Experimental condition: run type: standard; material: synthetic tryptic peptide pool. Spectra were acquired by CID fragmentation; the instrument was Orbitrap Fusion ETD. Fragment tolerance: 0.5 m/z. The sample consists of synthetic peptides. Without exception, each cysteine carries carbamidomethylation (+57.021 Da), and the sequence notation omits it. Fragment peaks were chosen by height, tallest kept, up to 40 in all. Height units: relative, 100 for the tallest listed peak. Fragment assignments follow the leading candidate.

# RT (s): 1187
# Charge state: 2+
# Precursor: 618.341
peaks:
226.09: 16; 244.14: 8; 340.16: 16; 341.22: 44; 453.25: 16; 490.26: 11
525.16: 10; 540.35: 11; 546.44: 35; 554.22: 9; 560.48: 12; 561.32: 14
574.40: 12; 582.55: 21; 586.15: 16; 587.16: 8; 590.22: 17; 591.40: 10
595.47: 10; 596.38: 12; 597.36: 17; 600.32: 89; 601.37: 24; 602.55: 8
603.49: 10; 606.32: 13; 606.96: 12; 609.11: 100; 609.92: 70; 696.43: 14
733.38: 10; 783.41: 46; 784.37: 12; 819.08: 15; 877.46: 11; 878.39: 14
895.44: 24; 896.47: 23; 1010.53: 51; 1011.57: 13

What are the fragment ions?
226.09: b2
244.14: y2
340.16: b3
341.22: y3
453.25: b4
540.35: b5
597.36: y5
609.11: precursor-H2O^2+
696.43: y6
783.41: y7
784.37: y7 M+1
877.46: b8-H2O
878.39: b8-NH3
895.44: b8
896.47: y8
1010.53: y9
1011.57: y9 M+1

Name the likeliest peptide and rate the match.
PQNLSVQQPPK
Chance of being right: 0.99
Other candidates: none close

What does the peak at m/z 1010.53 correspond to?
Peak m/z 1010.53 -> y9: the last 9 residues (NLSVQQPPK), charge 1+.

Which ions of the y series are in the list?
y2, y3, y5, y6, y7, y8 and y9.

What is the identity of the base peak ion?
For m/z 609.11, the assignment is precursor-H2O^2+: the whole peptide after loss of water.